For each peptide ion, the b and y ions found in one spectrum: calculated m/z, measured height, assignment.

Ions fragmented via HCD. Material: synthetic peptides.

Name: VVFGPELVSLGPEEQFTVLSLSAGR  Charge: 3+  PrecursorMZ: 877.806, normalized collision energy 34
175.119 105 y1+
199.144 187 b2+
232.140 106 y2+
303.178 157 y3+
346.213 34 b3+
390.210 362 y4+
403.234 35 b4+
503.294 292 y5+
590.326 764 y6+
629.329 58 b6+
703.410 999 y7+
742.413 272 b7+
767.399 43 y14++
802.478 487 y8+
841.482 219 b8+
903.526 738 y9+
1041.598 37 b10+
1050.594 568 y10+
1098.619 87 b11+
1178.653 186 y11+
1307.695 118 y12+
1436.738 42 y13+
1533.791 70 y14+
1590.812 66 y15+

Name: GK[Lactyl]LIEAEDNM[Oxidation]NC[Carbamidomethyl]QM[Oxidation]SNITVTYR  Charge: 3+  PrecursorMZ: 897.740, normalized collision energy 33
175.119 782 y1+
258.145 999 b2+
338.182 228 y2+
371.229 978 b3+
439.230 869 y3+
538.298 222 y4+
639.346 772 y5+
752.430 289 y6+
866.473 243 y7+
953.505 440 y8+
1100.541 143 y9+
1228.599 136 y10+

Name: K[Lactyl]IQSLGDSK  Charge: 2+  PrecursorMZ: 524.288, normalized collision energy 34
147.113 178 y1+
234.145 852 y2+
260.142 14 y5++
314.207 426 b2+
349.172 117 y3+
350.205 13 b6++
406.193 384 y4+
442.266 169 b3+
519.277 267 y5+
529.298 54 b4+
606.309 710 y6+
642.382 12 b5+
699.404 49 b6+
734.368 999 y7+
814.430 24 b7+
847.452 459 y8+

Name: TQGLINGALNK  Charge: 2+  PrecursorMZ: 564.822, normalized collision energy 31
147.113 999 y1+
230.114 783 b2+
261.156 643 y2+
287.135 712 b3+
365.216 37 y7++
374.240 206 y3+
445.277 68 y4+
502.298 197 y5+
513.303 44 b5+
616.341 213 y6+
729.425 447 y7+
755.405 117 b8+
842.509 42 y8+
868.489 28 b9+
899.531 989 y9+

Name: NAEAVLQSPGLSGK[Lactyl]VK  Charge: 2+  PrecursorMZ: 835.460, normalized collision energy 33
147.113 110 y1+
186.087 487 b2+
246.181 44 y2+
315.130 479 b3+
386.167 712 b4+
446.297 62 y3+
485.235 319 b5+
503.319 123 y4+
590.351 229 y5+
598.320 67 b6+
703.435 66 y6+
760.456 106 y7+
813.410 27 b8+
857.509 999 y8+
944.541 767 y9+
1072.600 314 y10+
1185.684 646 y11+
1284.752 205 y12+
1355.789 117 y13+
1484.832 27 y14+

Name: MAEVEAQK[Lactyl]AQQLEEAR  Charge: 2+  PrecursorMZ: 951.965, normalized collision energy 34
175.119 296 y1+
203.085 461 b2+
246.156 327 y2+
332.127 848 b3+
375.199 212 y3+
431.196 153 b4+
504.241 259 y4+
560.238 78 b5+
617.325 251 y5+
631.276 66 b6+
745.384 189 y6+
873.442 383 y7+
944.480 999 y8+
1144.596 772 y9+
1272.654 542 y10+
1343.691 666 y11+
1472.734 516 y12+
1571.802 84 y13+

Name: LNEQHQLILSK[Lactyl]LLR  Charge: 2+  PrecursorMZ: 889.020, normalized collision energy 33
175.119 300 y1+
228.134 359 b2+
288.203 91 y2+
357.177 276 b3+
401.287 59 y3+
485.235 67 b4+
601.403 92 y4+
622.294 222 b5+
646.906 221 y10++
688.435 374 y5+
710.935 31 y11++
750.353 312 b6+
775.457 52 y12++
801.519 620 y6+
832.478 82 y13++
863.437 225 b7+
914.603 652 y7+
976.521 156 b8+
1027.687 917 y8+
1089.605 71 b9+
1155.746 999 y9+
1292.805 535 y10+
1420.863 60 y11+
1549.906 48 y12+

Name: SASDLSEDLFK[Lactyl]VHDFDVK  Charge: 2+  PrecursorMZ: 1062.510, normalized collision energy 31
147.113 539 y1+
159.076 870 b2+
246.108 188 b3+
246.181 999 y2+
361.135 672 b4+
361.208 265 y3+
474.219 255 b5+
508.277 477 y4+
561.251 392 b6+
603.811 91 y9++
623.304 215 y5+
690.294 95 b7+
760.362 858 y6+
805.321 265 b8+
825.904 112 y13++
859.431 653 y7+
882.410 14 b15++
918.405 54 b9+
1018.994 125 y17++
1059.547 549 y8+
1065.474 224 b10+
1319.699 87 y10+
1434.726 367 y11+
1563.769 208 y12+
1616.744 28 b14+
1650.801 269 y13+
1763.885 79 y14+
1878.839 34 b16+

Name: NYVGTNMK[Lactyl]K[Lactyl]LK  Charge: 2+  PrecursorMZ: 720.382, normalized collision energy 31
147.113 450 y1+
260.197 157 y2+
278.114 972 b2+
377.182 629 b3+
434.203 9 b4+
460.313 282 y3+
590.787 64 b9++
660.429 172 y4+
663.360 26 y10++
780.334 8 b7+
791.470 156 y5+
905.512 197 y6+
1006.560 46 y7+
1063.582 999 y8+
1162.650 482 y9+
1293.651 21 b10+

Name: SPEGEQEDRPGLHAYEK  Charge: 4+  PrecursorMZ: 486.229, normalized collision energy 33
147.113 772 y1+
185.092 999 b2+
276.155 326 y2+
314.135 145 b3+
324.161 380 y5++
357.530 95 y9+++
395.872 241 y10+++
438.886 74 y11+++
439.219 612 y3+
457.740 162 y8++
478.220 41 b13+++
481.572 45 y12+++
510.256 776 y4+
535.791 409 y9++
543.594 197 y14+++
586.608 88 y15+++
593.304 476 y10++
618.959 145 y16+++
647.315 295 y5+
648.297 111 b12++
657.826 816 y11++
721.855 761 y12++
786.376 130 y13++
814.887 496 y14++
817.420 39 y7+
879.408 307 y15++
914.473 163 y8+
1070.574 45 y9+
1182.502 39 b11+

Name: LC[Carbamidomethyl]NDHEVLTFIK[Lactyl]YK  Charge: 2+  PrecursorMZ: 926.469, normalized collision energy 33
147.113 574 y1+
310.176 999 y2+
510.292 966 y3+
623.376 268 y4+
675.377 112 y10++
770.445 238 y5+
789.912 114 y12++
871.492 406 y6+
984.576 280 y7+
1083.645 288 y8+
1212.688 276 y9+
1349.746 141 y10+

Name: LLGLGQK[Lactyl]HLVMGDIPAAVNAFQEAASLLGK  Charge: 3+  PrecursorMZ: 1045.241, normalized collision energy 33
147.113 74 y1+
204.134 364 y2+
227.175 256 b2+
284.197 246 b3+
317.218 332 y3+
397.281 62 b4+
430.302 168 y4+
460.272 19 b8++
516.814 57 b9++
517.334 330 y5+
566.348 86 b10++
588.372 223 y6+
631.868 35 b11++
659.409 287 y7+
709.886 26 y14++
717.892 462 b13++
774.434 68 b14++
782.477 39 b7+
788.451 328 y8+
793.930 216 y16++
822.961 37 b15++
858.479 39 b16++
916.510 247 y9+
919.536 329 b8+
943.532 26 b18++
1032.620 425 b9+
1036.072 29 b20++
1063.578 543 y10+
1131.688 559 b10+
1134.615 335 y11+
1248.658 730 y12+
1262.729 278 b11+
1319.750 65 b12+
1347.727 282 y13+
1418.764 200 y14+
1434.777 999 b13+
1489.801 140 y15+
1547.861 752 b14+
1586.854 416 y16+
1715.951 35 b16+
1786.988 53 b17+
1886.057 54 b18+

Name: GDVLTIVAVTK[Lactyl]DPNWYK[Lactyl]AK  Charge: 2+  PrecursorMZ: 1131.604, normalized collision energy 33
147.113 156 y1+
218.150 182 y2+
272.124 262 b3+
385.208 179 b4+
418.266 310 y3+
486.256 232 b5+
581.329 490 y4+
599.340 69 b6+
698.408 51 b7+
767.409 202 y5+
769.445 43 b8+
978.504 999 y7+
1093.531 210 y8+
1293.647 135 y9+
1394.695 286 y10+
1493.763 154 y11+
1564.801 172 y12+
1663.869 155 y13+